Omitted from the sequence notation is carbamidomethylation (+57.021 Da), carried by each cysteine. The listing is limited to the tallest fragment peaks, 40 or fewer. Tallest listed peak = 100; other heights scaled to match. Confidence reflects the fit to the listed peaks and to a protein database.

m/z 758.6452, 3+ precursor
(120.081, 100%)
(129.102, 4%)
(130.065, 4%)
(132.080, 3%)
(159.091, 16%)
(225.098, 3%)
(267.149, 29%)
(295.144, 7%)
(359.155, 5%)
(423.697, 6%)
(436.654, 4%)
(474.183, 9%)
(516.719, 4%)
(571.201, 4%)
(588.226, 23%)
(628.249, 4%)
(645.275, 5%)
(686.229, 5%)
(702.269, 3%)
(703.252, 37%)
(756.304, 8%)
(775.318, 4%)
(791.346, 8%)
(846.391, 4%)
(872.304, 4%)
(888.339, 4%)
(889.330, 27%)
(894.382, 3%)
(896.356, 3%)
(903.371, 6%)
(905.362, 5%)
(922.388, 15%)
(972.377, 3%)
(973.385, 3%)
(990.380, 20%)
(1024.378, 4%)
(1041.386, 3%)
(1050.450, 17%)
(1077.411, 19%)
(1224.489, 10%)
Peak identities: 359.155 is y3; 474.183 is y4; 588.226 is y5; 703.252 is y6; 889.330 is y7; 990.380 is y8; 1077.411 is y9; 1224.489 is y10; 896.356 is y15++; 295.144 is b2; 791.346 is b7; 922.388 is b8; 1050.450 is b9; 129.102 is y1-H2O; 571.201 is y5-NH3; 686.229 is y6-NH3; 872.304 is y7-NH3; 436.654 is y7-NH3++; 972.377 is y8-H2O; 905.362 is b8-NH3; 516.719 is b9-H2O++; 267.149 is a2; 225.098 is int(SH); 120.081 is immonium F; 159.091 is immonium W; 973.385 is y8-H2O isotope
Putative peptide: FFTSHNGMQFSTWDNDN[Ammonia-loss]DK - 70%
Measured neutral mass: 2272.914 Da

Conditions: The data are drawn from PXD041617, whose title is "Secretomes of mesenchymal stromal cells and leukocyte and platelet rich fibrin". Sample origin: Homo sapiens. Digestion enzyme: trypsin. Instrument used: LTQ Orbitrap Elite. Fragmentation used: HCD.